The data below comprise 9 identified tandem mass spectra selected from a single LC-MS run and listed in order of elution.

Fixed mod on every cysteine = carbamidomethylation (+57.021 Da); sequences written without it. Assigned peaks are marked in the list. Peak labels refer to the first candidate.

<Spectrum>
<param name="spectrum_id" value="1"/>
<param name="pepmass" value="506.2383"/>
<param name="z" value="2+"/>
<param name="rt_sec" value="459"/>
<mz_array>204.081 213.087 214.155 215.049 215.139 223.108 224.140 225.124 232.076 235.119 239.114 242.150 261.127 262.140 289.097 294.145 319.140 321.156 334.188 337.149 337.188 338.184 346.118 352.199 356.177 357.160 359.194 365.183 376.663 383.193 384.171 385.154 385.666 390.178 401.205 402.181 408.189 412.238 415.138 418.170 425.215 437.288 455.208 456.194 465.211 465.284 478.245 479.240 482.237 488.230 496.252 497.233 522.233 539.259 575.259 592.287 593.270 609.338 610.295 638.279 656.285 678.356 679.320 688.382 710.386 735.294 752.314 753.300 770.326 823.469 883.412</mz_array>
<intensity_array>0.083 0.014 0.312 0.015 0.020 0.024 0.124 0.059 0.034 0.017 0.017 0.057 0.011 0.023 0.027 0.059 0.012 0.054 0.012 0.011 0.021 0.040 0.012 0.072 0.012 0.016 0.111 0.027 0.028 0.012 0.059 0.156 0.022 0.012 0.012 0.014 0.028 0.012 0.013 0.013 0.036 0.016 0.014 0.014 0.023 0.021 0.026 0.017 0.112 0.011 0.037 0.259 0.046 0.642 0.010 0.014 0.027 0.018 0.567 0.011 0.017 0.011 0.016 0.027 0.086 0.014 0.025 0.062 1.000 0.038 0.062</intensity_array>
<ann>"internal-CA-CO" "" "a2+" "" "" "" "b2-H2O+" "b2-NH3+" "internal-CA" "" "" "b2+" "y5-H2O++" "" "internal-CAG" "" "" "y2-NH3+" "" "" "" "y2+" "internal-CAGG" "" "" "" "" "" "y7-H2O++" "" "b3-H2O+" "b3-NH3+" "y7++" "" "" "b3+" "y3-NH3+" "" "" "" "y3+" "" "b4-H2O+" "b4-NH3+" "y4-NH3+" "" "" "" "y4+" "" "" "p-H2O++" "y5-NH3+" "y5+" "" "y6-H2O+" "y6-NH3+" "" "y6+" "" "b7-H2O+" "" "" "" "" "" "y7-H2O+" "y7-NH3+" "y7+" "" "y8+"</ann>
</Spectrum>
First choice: QICAGGSYR
Estimated probability: 0.99
Theoretical neutral mass: 1010.4604 Da
Mass error: +1.7 ppm
Precursor neutral mass: 1010.462 Da
Another precursor seems to contribute: GEITIHPDK (2+, m/z 505.27): 262.140 is y2+; 359.194 is y3+; 401.205 is b4+; 496.252 is y4+; 609.338 is y5+; 710.386 is y6+; 823.469 is y7+

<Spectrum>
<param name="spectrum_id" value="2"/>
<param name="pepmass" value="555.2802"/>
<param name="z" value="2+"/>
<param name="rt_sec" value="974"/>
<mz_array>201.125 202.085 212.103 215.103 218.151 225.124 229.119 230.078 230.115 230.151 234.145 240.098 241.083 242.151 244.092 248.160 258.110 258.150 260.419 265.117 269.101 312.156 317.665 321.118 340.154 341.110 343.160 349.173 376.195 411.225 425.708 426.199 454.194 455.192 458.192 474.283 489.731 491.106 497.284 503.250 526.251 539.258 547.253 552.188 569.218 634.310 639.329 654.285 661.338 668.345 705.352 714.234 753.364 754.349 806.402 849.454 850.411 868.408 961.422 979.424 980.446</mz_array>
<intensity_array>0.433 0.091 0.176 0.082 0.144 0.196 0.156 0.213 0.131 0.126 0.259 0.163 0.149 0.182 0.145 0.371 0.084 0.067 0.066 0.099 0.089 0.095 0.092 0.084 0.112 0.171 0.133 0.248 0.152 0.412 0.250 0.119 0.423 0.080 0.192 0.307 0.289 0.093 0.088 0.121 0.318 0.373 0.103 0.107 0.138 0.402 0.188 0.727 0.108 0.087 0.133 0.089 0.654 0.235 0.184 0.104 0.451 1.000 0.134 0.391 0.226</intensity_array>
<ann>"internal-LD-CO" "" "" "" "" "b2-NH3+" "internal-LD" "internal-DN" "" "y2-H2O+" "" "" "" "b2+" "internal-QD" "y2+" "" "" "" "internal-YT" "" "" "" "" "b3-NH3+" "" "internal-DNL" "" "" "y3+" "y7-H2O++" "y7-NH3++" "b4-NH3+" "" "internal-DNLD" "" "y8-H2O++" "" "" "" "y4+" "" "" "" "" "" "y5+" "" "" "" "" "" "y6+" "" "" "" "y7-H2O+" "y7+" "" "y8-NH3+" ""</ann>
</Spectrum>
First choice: LQDNLDYTK
Estimated probability: 0.99
Theoretical neutral mass: 1108.5401 Da
Mass error: +5.2 ppm
Precursor neutral mass: 1108.546 Da

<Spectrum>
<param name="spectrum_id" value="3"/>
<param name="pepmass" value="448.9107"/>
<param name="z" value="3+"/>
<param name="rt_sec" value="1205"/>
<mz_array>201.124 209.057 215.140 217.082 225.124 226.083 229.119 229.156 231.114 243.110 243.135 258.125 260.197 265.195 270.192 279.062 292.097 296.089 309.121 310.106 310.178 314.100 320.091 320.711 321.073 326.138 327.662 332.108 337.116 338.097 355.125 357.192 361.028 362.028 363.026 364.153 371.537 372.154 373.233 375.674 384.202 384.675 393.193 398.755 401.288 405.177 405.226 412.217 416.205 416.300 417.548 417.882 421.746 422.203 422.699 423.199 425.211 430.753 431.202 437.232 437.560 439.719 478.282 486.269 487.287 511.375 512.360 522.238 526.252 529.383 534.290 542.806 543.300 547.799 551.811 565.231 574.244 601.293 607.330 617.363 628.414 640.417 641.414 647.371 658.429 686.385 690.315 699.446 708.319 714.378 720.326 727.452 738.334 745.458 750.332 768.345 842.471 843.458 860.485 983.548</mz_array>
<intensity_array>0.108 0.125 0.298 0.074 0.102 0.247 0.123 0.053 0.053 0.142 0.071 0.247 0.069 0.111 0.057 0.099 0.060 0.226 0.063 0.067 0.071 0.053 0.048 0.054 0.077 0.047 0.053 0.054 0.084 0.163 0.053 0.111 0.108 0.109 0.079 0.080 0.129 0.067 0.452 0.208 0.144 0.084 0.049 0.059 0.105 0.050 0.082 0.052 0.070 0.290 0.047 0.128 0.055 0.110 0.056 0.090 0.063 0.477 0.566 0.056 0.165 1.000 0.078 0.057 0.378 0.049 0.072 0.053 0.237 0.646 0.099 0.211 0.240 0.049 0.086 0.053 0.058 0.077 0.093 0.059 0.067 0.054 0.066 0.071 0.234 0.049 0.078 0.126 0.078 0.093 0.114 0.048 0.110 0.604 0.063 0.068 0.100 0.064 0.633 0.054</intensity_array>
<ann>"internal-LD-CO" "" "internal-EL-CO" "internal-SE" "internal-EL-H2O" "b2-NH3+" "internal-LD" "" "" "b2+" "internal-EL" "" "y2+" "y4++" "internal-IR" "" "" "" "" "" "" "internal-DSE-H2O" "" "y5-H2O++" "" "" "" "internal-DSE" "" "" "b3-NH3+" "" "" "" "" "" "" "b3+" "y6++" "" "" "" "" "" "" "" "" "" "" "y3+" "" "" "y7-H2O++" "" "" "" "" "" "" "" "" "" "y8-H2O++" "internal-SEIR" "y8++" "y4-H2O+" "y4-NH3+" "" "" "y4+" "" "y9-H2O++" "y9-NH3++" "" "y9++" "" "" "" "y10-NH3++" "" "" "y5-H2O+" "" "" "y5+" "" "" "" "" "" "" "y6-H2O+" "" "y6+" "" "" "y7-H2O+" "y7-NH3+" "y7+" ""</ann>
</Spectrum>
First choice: NQELDSEIRIK
Estimated probability: 0.99
Theoretical neutral mass: 1343.7045 Da
Mass error: +4.3 ppm
Precursor neutral mass: 1343.710 Da

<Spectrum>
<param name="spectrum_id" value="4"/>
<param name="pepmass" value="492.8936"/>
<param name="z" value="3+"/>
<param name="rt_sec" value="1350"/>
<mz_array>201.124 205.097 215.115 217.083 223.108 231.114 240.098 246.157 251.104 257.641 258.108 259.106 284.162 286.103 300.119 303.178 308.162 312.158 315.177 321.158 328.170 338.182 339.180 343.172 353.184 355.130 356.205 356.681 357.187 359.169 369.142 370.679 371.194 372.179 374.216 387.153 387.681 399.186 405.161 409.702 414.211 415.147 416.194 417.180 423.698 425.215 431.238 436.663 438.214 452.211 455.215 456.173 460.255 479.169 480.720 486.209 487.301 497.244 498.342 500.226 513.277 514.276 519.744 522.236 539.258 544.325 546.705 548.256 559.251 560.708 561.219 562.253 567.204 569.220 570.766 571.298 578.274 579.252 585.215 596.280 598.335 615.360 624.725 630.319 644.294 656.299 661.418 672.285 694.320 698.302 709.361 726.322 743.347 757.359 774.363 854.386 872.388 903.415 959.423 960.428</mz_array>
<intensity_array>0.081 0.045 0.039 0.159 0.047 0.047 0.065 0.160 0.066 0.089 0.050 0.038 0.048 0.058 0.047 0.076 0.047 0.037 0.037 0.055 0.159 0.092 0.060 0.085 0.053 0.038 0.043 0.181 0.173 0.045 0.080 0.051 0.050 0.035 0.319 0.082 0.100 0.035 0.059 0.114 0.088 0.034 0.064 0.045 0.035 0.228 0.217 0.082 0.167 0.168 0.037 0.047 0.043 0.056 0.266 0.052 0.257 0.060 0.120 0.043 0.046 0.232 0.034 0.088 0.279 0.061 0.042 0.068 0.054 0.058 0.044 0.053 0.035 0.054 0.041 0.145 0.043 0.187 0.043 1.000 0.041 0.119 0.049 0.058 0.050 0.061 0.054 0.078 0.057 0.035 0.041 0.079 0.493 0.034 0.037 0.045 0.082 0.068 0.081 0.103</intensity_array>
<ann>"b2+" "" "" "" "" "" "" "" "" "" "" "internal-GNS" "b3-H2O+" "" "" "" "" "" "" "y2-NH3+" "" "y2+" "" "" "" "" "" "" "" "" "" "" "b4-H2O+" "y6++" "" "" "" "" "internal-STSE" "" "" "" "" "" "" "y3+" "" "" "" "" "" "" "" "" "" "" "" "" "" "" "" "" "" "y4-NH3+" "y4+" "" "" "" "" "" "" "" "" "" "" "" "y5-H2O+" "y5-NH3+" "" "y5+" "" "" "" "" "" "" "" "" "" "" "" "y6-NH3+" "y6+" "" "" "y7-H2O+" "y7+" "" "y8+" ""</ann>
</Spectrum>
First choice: ISTSESEFGNSYR
Estimated probability: 0.99
Theoretical neutral mass: 1475.6529 Da
Mass error: +4.1 ppm
Precursor neutral mass: 1475.659 Da

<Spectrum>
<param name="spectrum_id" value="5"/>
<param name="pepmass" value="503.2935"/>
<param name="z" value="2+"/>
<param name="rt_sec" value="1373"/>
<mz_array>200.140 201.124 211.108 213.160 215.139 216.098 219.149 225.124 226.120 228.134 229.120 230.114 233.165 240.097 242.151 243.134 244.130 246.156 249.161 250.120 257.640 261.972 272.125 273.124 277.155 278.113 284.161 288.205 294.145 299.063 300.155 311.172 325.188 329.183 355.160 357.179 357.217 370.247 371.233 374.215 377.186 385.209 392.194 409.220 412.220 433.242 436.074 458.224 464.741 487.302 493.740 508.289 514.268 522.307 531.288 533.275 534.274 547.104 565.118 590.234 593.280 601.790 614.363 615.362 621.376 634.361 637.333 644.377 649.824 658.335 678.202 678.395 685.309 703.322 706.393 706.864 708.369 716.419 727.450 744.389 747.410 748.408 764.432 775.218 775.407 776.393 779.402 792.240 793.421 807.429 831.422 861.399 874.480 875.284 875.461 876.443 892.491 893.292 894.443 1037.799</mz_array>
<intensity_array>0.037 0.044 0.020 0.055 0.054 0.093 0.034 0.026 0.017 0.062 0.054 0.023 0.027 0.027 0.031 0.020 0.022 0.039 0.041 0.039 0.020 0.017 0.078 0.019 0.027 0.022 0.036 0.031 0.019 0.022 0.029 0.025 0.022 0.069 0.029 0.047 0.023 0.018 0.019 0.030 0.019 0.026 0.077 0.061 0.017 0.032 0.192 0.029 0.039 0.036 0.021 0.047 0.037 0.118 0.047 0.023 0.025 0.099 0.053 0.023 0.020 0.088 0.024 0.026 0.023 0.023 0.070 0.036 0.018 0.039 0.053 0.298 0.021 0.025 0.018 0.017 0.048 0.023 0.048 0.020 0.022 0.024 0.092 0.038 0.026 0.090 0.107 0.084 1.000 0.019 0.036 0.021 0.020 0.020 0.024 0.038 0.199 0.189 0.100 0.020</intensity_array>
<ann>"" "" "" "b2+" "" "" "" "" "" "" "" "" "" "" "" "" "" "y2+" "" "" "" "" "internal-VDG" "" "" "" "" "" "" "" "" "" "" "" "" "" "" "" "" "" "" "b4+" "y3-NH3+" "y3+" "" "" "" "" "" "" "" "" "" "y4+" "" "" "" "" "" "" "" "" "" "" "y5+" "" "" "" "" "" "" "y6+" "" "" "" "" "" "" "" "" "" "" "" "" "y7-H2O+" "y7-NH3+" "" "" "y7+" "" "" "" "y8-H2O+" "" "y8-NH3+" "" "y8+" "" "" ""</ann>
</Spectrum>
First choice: IVDGVIYAR
Estimated probability: 0.99
Theoretical neutral mass: 1004.5655 Da
Mass error: +6.9 ppm
Precursor neutral mass: 1004.572 Da

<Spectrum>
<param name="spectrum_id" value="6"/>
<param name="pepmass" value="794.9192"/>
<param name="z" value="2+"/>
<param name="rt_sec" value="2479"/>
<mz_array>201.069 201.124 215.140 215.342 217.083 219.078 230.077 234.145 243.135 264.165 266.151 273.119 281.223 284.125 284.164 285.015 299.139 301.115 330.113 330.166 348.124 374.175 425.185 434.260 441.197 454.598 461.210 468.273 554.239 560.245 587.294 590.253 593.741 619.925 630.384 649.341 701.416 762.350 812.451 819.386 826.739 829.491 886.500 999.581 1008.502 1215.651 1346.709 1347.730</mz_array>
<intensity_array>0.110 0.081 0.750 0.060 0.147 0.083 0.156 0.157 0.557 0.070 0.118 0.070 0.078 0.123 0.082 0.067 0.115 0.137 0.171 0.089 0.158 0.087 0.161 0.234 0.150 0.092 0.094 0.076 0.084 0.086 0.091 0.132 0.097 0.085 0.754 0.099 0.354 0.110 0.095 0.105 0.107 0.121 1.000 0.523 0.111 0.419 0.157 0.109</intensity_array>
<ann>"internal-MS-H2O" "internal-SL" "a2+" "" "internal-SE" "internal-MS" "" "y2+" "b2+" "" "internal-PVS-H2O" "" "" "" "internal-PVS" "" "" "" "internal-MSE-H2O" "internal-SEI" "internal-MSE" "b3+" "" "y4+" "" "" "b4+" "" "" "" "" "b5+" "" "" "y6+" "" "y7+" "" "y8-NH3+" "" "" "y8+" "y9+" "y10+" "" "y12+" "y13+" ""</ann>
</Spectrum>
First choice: EIMSEIGQAPVSLSK
Estimated probability: 0.99
Theoretical neutral mass: 1587.8178 Da
Mass error: +3.8 ppm
Precursor neutral mass: 1587.824 Da

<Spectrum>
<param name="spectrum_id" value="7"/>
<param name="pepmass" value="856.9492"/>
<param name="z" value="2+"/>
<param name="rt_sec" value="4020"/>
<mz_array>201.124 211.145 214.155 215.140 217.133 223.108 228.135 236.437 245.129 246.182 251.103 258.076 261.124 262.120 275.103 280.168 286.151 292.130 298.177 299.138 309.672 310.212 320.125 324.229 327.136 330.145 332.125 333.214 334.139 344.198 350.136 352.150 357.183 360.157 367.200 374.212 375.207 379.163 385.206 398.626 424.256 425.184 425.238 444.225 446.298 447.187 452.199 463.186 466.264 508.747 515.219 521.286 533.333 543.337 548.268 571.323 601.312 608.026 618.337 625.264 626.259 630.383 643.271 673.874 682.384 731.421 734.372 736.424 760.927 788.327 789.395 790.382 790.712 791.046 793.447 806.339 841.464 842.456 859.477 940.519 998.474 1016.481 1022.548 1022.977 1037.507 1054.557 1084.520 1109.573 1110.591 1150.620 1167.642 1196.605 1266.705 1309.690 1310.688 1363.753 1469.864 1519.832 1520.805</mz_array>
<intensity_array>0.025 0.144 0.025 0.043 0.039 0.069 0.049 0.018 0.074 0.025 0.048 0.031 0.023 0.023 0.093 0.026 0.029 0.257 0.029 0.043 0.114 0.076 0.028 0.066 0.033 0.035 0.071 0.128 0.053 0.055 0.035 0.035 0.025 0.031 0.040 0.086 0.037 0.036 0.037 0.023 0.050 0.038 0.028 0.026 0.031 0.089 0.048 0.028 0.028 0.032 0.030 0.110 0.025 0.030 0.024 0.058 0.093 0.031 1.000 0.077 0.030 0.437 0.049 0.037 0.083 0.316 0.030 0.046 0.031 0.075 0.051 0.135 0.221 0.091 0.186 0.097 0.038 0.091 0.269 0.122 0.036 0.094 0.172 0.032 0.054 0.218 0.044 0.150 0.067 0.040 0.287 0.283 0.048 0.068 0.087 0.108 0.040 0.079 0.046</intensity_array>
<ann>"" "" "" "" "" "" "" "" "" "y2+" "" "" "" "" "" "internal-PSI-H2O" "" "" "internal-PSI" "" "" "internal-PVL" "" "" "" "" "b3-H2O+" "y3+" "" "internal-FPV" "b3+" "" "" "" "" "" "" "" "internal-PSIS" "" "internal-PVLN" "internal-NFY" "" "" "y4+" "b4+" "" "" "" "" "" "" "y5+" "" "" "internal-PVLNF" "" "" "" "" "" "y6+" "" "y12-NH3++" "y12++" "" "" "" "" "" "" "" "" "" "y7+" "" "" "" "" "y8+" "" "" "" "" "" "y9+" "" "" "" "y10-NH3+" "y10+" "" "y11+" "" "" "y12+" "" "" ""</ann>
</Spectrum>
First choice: DSFPVLNFYPSISVK
Estimated probability: 0.99
Theoretical neutral mass: 1711.8821 Da
Mass error: +1.0 ppm
Precursor neutral mass: 1711.884 Da

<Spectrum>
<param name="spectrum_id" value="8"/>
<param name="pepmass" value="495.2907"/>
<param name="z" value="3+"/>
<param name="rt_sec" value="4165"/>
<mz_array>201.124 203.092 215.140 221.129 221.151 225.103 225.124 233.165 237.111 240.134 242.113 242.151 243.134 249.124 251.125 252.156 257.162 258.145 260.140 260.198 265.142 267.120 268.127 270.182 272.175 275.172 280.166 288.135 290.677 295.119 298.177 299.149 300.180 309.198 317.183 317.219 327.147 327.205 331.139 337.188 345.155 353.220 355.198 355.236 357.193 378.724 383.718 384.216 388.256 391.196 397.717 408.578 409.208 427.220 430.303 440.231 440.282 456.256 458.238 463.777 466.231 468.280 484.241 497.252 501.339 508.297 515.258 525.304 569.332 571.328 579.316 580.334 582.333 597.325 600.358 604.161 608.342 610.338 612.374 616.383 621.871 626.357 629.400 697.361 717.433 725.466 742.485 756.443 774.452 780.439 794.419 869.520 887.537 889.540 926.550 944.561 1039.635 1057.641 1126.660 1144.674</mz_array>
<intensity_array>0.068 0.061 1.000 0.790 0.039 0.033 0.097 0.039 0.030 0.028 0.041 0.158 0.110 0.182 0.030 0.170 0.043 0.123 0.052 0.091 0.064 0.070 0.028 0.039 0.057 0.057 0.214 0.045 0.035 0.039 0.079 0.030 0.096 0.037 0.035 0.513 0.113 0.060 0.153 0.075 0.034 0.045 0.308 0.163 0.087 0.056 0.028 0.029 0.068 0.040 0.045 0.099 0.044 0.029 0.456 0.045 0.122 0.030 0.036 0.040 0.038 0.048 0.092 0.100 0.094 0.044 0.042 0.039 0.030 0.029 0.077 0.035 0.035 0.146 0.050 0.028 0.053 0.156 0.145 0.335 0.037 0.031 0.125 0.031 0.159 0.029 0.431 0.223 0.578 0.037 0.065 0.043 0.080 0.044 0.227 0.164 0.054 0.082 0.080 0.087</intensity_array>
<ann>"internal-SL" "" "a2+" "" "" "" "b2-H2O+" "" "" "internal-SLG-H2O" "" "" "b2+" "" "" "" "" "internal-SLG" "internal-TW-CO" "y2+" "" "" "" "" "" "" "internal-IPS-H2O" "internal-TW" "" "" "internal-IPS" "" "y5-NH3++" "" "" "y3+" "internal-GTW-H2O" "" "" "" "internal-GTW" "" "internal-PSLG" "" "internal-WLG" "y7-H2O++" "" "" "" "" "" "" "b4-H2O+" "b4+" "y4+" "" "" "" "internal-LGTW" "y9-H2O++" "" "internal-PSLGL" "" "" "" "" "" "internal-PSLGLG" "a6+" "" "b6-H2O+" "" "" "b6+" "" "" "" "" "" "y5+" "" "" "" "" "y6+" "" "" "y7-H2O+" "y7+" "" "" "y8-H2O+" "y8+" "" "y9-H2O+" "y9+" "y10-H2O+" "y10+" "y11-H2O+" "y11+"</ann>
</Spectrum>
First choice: EIPSLGLGTWLGLK
Estimated probability: 0.99
Theoretical neutral mass: 1482.8446 Da
Mass error: +3.8 ppm
Precursor neutral mass: 1482.850 Da
Another precursor seems to contribute: TFLQLLQK (2+, m/z 495.80): 249.124 is b2+; 275.172 is y2+; 388.256 is y3+; 501.339 is y4+; 629.400 is y5+; 742.485 is y6+

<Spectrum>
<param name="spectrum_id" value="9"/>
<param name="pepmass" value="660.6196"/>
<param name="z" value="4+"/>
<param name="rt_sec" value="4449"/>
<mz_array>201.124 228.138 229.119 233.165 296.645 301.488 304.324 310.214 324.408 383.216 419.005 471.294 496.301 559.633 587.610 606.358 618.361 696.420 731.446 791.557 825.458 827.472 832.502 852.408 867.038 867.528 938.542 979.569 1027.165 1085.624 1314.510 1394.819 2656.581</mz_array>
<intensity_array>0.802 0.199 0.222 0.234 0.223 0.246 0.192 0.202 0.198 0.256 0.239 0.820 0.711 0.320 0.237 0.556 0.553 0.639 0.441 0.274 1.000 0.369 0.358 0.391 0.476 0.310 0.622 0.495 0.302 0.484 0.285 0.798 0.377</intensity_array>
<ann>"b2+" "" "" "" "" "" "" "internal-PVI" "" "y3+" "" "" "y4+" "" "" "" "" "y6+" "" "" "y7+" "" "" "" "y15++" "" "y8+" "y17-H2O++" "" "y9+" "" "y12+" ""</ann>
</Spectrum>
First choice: ISTTNFQDPIKPVIFIESLLHAR
Estimated probability: 0.90
Theoretical neutral mass: 2638.4483 Da
Mass error: +0.4 ppm
Precursor neutral mass: 2638.449 Da

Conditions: Taxonomy: Galleria mellonella. Conditions of this sample: material: saliva; time: larva; medium: beeswax. Cleavage enzyme: trypsin. For these measurements the instrument was Q Exactive HF.